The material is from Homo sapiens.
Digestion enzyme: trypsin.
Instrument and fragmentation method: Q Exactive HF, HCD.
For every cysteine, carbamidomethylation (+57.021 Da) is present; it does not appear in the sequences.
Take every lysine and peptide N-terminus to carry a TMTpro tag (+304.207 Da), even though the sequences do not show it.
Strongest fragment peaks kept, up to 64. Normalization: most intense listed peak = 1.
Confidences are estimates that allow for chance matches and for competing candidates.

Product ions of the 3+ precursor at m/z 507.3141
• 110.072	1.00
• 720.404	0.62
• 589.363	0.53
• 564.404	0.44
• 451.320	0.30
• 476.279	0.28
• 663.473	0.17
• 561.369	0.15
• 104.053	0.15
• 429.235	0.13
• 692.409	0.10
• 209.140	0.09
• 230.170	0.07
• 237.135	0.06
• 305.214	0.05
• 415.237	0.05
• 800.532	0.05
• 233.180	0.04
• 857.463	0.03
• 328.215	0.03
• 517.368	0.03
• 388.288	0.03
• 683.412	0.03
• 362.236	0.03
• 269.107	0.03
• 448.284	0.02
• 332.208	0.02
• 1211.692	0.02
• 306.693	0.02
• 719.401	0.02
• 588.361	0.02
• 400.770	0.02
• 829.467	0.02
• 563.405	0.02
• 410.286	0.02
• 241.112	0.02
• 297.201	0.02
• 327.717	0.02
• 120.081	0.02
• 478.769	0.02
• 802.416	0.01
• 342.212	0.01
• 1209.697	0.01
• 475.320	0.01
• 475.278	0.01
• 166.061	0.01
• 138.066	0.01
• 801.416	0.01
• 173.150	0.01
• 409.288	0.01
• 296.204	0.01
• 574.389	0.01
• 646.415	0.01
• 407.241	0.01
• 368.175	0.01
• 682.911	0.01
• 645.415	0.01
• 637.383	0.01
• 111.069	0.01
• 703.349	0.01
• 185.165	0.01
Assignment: GNLMHVLK (99%)
Elemental formula: C56[13C]14H120N14[15N]4O16S; Calculated monoisotopic mass: 1518.9201 Da; Precursor error: +0.2 ppm; Explained intensity: 86%; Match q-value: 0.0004; Source protein: Receptor-interacting serine/threonine-protein kinase 1 (RIPK1, Q13546); Position in protein: 98-105; Organism: Homo sapiens; Observed mass: 1518.920 Da; Stretches of unproven order: none
Peak assignments: immonium H 110.072, b4 720.404, b3 589.363, y2 564.404, y1 451.320, b2 476.279, y3 663.473, a3 561.369, immonium M 104.053, b5^2 429.235, a4 692.409, int HV-CO 209.140, int HV 237.135, tag ion 305.214, y4 800.532, b5 857.463, b1 362.236, int MH 269.107, a2 448.284, y4^2 400.770, a5 829.467, int MH-CO 241.112, b6^2 478.769, int MHV 368.175